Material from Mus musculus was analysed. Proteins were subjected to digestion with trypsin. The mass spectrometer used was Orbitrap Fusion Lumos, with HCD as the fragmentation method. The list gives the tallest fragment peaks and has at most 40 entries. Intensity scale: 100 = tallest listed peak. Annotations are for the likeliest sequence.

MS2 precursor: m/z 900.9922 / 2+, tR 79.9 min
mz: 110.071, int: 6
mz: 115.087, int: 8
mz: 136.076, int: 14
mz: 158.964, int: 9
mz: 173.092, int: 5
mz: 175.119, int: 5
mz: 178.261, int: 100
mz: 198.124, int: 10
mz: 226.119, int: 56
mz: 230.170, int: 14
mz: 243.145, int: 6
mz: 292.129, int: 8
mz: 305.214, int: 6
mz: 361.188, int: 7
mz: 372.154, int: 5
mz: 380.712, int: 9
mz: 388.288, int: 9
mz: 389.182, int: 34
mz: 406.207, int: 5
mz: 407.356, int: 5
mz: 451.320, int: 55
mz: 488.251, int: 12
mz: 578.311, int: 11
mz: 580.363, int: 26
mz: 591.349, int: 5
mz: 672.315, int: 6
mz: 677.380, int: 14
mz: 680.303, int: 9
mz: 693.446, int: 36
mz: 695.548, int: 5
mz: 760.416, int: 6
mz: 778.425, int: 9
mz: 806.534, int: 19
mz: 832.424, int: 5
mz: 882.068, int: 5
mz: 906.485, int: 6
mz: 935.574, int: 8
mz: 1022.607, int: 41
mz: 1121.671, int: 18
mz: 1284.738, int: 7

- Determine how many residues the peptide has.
  The peptide is 13 residues long.

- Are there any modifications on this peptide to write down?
  Modified: yes (a TMTpro tag on K13).

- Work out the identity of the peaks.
  451.320 [y_1 +K[TMTpro]] | 580.363 [y_2 +E] | 693.446 [y_3 +L] | 806.534 [y_4 +I] | 935.574 [y_5 +E] | 1022.607 [y_6 +S] | 1121.671 [y_7 +V] | 1284.738 [y_8 +Y] | 292.129 [b_3 +AGY] | 389.182 [b_4 +P] | 680.303 [b_6 +QY] | 361.188 [a_4] | 198.124 [int. PQ-CO] | 226.119 [int. PQ] | 488.251 [int. PQYV] | 136.076 [imm(Y)] | 305.214 [tag ion]

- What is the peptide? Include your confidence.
  AGYPQYVSEILEK[TMTpro] (confidence 0.99)

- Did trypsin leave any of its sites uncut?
  No site was missed.

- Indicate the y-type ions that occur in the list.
  y1, y2, y3, y4, y5, y6, y7 and y8.

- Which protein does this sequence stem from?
  Leucine-rich PPR motif-containing protein, mitochondrial (Lrpprc, Q6PB66), residues 314 to 326.